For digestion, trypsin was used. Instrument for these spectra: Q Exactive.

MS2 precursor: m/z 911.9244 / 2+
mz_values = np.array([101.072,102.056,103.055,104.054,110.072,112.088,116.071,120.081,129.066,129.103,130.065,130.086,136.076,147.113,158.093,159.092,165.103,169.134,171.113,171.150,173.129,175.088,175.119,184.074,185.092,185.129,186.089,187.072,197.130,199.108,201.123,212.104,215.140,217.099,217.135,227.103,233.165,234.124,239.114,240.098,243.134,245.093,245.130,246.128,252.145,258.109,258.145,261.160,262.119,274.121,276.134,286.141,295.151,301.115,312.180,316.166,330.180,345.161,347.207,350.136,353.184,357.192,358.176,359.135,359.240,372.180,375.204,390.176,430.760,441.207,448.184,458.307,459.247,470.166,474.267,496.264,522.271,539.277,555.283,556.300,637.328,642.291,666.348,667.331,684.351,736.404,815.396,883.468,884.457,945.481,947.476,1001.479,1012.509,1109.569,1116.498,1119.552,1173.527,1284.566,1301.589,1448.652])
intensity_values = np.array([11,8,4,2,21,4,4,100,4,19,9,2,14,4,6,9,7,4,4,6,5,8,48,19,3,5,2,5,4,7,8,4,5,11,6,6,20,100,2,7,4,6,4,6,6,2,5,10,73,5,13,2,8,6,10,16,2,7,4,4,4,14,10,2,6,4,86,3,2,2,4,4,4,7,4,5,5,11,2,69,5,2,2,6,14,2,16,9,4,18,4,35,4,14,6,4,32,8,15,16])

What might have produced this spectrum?
NFLFQGDWMQPFHR (near certain, 99%)

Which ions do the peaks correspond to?
234.124 a2, 120.081 immonium F, 375.204 b3, 262.119 b2, 556.300 y4, 175.119 y1, 1001.479 y7, 1173.527 y9, 110.072 immonium H, 233.165 internal-FL-CO, 1448.652 y11, 815.396 y6, 1301.589 y10, 357.192 b3-H2O, 684.351 y5, 276.134 internal-FQ, 539.277 y4-NH3, 101.072 immonium Q, 312.180 y2, 358.176 b3-NH3, 261.160 internal-FL, 159.092 immonium W, 295.151 y2-NH3, 1284.566 y10-NH3, 667.331 y5-NH3, 245.093 b2-NH3, 301.115 internal-QGD, 1116.498 y8, 158.093 y1-NH3, 217.135 internal-PF-CO, 522.271 b4, 459.247 y3, 448.184 internal-FQGD, 245.130 internal-PF, 112.088 immonium R-NH3, 347.207 a3, 186.089 internal-QG, 359.135 internal-GDW, 642.291 y10-H2O^2+, 104.054 immonium M

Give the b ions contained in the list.
b2, b3 and b4.

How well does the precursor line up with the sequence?
That is an error of -3.7 ppm, since the calculated m/z is 911.9277.

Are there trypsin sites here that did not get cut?
None were missed.